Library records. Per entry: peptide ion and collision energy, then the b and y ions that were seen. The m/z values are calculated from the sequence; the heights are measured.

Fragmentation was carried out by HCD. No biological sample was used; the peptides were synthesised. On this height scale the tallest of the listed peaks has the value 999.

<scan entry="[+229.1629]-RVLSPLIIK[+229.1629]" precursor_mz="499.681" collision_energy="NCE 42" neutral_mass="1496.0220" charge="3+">
<peak_mz>193.639 243.174 299.716 343.232 376.276 386.271 391.758 448.300 485.340 489.360 504.842 561.384 598.424 602.444 685.456 715.528 782.509 812.581 895.593 1008.677</peak_mz>
<i>230 60 80 160 989 110 290 410 40 999 120 20 40 450 90 100 30 50 190 50</i>
<ion>"b1++" "b2++" "b3++" "b4++" "y1+" "b1+" "b5++" "b6++" "b2+" "y2+" "b7++" "b8++" "b3+" "y3+" "b4+" "y4+" "b5+" "y5+" "b6+" "b7+"</ion>
</scan>

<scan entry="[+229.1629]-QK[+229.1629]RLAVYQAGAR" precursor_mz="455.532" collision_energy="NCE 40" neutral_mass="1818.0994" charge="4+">
<peak_mz>175.119 187.611 246.156 291.201 303.178 328.895 352.574 358.247 374.215 385.597 436.298 439.952 482.638 487.967 492.840 502.273 525.324 528.358 552.817 577.892 659.424 665.337 723.453 764.405 787.483 835.442 948.526</peak_mz>
<i>779 13 65 260 519 65 221 195 999 169 104 260 480 26 65 493 130 298 26 272 246 350 169 104 39 117 78</i>
<ion>"y1+" "y4++" "y2+" "b3+++" "y3+" "b4+++" "b5+++" "b2++" "y4+" "b6+++" "b3++" "b7+++" "b8+++" "y11+++" "b4++" "y5+" "b10+++" "b5++" "y10++" "b6++" "b7++" "y6+" "b8++" "y7+" "b10++" "y8+" "y9+"</ion>
</scan>

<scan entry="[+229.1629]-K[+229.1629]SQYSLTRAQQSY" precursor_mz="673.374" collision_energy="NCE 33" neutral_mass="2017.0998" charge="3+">
<peak_mz>182.081 269.113 294.218 337.734 397.172 401.763 483.295 526.811 583.353 587.428 633.877 711.927 747.446 752.369 802.519 811.475 853.416 875.504 919.020 966.500 1053.532 1216.596 1344.654 1431.686</peak_mz>
<i>537 537 387 312 112 999 650 625 612 87 462 150 237 112 75 312 225 375 137 212 412 250 75 125</i>
<ion>"y1+" "y2+" "b1++" "b2++" "y3+" "b3++" "b4++" "b5++" "b6++" "b1+" "b7++" "b8++" "b9++" "y6+" "b3+" "b10++" "y7+" "b11++" "b12++" "y8+" "y9+" "y10+" "y11+" "y12+"</ion>
</scan>

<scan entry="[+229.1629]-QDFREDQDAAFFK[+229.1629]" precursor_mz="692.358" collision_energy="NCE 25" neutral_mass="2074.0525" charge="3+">
<peak_mz>120.081 335.710 358.229 376.276 388.716 453.238 473.256 510.751 523.344 574.780 620.324 632.294 667.812 670.413 703.331 741.450 776.865 801.909 812.487 850.399 859.423 927.514 1055.572</peak_mz>
<i>10 20 30 90 20 30 629 729 140 50 20 859 120 150 160 100 120 999 360 60 60 30 200</i>
<ion>"immonium F" "y3++" "b1+" "y1+" "b4++" "b5++" "b2+" "b6++" "y2+" "b7++" "b3+" "b8++" "b9++" "y3+" "b10++" "y4+" "b11++" "y11++" "y5+" "b12++" "y12++" "y6+" "y7+"</ion>
</scan>

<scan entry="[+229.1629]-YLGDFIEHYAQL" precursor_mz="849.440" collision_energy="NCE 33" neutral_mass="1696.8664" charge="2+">
<peak_mz>260.160 331.198 393.234 494.261 506.318 602.814 631.320 678.366 684.345 719.864 760.362 783.893 825.434 938.518 1020.515 1067.561 1204.620 1367.683</peak_mz>
<i>40 10 50 20 50 999 90 200 549 569 30 260 210 200 20 599 70 10</i>
<ion>"y2+" "y3+" "b1+" "y4+" "b2+" "b8++" "y5+" "b4+" "b9++" "b10++" "y6+" "b11++" "b5+" "b6+" "y8+" "b7+" "b8+" "b9+"</ion>
</scan>

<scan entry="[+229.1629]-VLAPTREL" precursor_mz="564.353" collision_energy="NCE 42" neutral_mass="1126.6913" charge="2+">
<peak_mz>132.102 261.145 329.239 417.246 434.284 442.323 498.806 513.360 518.293 610.413 615.346 686.383 711.460 799.467</peak_mz>
<i>50 10 480 50 120 519 30 999 10 30 160 220 90 250</i>
<ion>"y1+" "y2+" "b1+" "y3+" "b6++" "b2+" "b7++" "b3+" "y4+" "b4+" "y5+" "y6+" "b5+" "y7+"</ion>
</scan>

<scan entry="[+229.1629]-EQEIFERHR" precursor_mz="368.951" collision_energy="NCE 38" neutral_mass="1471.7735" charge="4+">
<peak_mz>156.593 175.119 234.643 248.802 299.164 312.178 359.213 372.197 372.699 429.241 487.271 493.762 616.314</peak_mz>
<i>20 829 200 10 130 220 480 20 999 330 340 50 150</i>
<ion>"y2++" "y1+" "y3++" "y5+++" "y4++" "y2+" "b1+" "y8+++" "y5++" "y6++" "b2+" "y7++" "b3+"</ion>
</scan>

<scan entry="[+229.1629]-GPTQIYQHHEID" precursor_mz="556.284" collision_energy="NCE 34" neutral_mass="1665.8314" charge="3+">
<peak_mz>134.045 247.129 287.192 384.244 471.209 485.292 513.230 527.751 577.811 613.351 646.341 650.289 710.862 726.435 778.348 889.498 941.411 1017.557 1054.495 1154.616</peak_mz>
<i>60 110 240 10 40 410 200 20 100 999 190 140 310 270 30 60 150 90 40 50</i>
<ion>"y1+" "y2+" "b1+" "b2+" "y7++" "b3+" "y4+" "y8++" "b8++" "b4+" "b9++" "y5+" "b10++" "b5+" "y6+" "b6+" "y7+" "b7+" "y8+" "b8+"</ion>
</scan>

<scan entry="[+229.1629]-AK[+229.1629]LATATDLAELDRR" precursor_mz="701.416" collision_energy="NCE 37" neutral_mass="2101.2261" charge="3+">
<peak_mz>166.114 175.119 280.169 301.207 329.736 331.220 344.690 380.209 386.278 421.797 436.751 446.247 472.321 507.839 544.788 558.363 559.331 615.877 658.465 672.419 688.374 707.937 759.411 771.549 772.458 829.000 842.586 872.495 886.514 964.565 1014.671 1230.746</peak_mz>
<i>240 999 70 70 80 529 20 20 140 280 360 20 170 150 30 100 40 929 60 250 20 320 20 40 210 30 40 60 290 330 30 110</i>
<ion>"y2++" "y1+" "y4++" "b1+" "b2++" "y2+" "y5++" "y6++" "b3++" "b4++" "y7++" "y3+" "b5++" "b6++" "y9++" "b7++" "y4+" "b8++" "b2+" "b9++" "y5+" "b10++" "y6+" "b3+" "b11++" "b12++" "b4+" "y7+" "b13++" "b14++" "b6+" "b8+"</ion>
</scan>

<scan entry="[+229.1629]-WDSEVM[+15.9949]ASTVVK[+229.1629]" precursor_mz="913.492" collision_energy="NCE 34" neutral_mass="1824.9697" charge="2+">
<peak_mz>376.276 416.250 475.344 531.276 574.413 618.308 675.460 747.351 762.492 833.529 846.419 980.565 993.455 1064.492 1079.633 1151.524 1295.708 1351.640 1410.735 1450.708</peak_mz>
<i>999 280 529 849 220 160 170 519 190 190 380 40 60 20 20 20 20 10 20 20</i>
<ion>"y1+" "b1+" "y2+" "b2+" "y3+" "b3+" "y4+" "b4+" "y5+" "y6+" "b5+" "y7+" "b6+" "b7+" "y8+" "b8+" "y10+" "b10+" "y11+" "b11+"</ion>
</scan>